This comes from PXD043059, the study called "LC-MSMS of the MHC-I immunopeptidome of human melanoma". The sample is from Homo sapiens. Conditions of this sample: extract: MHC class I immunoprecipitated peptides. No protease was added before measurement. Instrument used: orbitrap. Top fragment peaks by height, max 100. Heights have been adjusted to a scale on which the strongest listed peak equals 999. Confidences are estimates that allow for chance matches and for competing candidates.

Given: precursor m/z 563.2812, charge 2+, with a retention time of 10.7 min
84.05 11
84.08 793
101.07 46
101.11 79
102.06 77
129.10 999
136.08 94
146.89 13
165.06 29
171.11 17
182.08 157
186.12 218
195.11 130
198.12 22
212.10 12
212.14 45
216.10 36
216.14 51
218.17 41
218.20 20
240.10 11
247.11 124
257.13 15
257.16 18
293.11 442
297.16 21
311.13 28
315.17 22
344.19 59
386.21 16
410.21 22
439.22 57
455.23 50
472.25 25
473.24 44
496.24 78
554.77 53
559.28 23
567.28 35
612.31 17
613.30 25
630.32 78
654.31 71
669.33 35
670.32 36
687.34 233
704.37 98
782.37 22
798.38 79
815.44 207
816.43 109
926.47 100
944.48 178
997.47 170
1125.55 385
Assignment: KSQQSAGKEY - 0.99
PTMs: none; Monoisotopic mass: 1124.5462 Da; Mass error: +1.5 ppm; Explained intensity: 69%; Cleavages seen: 9 of 9; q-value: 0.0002; From protein: H/ACA ribonucleoprotein complex subunit DKC1 (DKC1, O60832); Location: 144-153; Organism: Homo sapiens
Annotation:
y1 182.08
y2 311.13
y3 439.22
y4 496.24
y5 567.28
y6 654.31
y7 782.37
y9 997.47
b2 216.14
b3 344.19
b4 472.25
b5 559.28
b6 630.32
b7 687.34
b8 815.44
b9 944.48
y2-H2O 293.11
b2-H2O 198.12
b4-NH3 455.23
b6-H2O 612.31
b6-NH3 613.30
b7-H2O 669.33
b7-NH3 670.32
b9-H2O 926.47
a1 101.11
prec-NH3++ 554.77
prec 1125.55
internal GK 186.12
internal SQ 216.10
internal QQ 257.13
internal AGK 257.16
internal GKE-H2O 297.16
internal GKE 315.17
imm E-H2O 84.05
imm K-NH3 84.08
imm Q 101.07
imm E 102.06
imm Y 136.08